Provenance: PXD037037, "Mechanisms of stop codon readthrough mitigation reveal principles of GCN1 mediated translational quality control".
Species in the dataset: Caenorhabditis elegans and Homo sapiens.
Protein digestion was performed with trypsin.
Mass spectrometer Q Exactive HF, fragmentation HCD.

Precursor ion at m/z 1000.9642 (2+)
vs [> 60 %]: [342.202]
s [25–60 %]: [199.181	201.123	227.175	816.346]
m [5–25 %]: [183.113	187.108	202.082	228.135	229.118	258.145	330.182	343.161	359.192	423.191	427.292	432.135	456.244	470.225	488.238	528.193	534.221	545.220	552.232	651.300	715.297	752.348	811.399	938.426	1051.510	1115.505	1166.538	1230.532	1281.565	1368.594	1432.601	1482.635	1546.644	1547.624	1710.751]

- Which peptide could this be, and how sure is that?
  - ILDINSDDLWTYEM[Oxidation]EK: confident

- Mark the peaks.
  342.20 is b3, 199.18 is a2, 227.18 is b2, 201.12 is int. LD-CO, 816.35 is y6, 752.35 is y6-CH4SO, 715.30 is y5, 423.19 is y3, 229.12 is int. LD, 552.23 is y4, 938.43 is y7-CH4SO, 651.30 is y5-CH4SO, 1482.64 is y12-CH4SO, 488.24 is y4-CH4SO, 1546.64 is y12, 359.19 is y3-CH4SO, 1368.59 is y11-CH4SO, 228.14 is int. IN, 432.14 is int. NSDD, 343.16 is int. DIN, 1432.60 is y11, 1115.51 is y8, 1051.51 is y8-CH4SO, 1710.75 is y14-CH4SO, 202.08 is int. NS, 1166.54 is y9-CH4SO, 258.15 is y2-H2O, 456.24 is int. LDIN, 1281.57 is y10-CH4SO, 534.22 is y4-H2O, 1230.53 is y9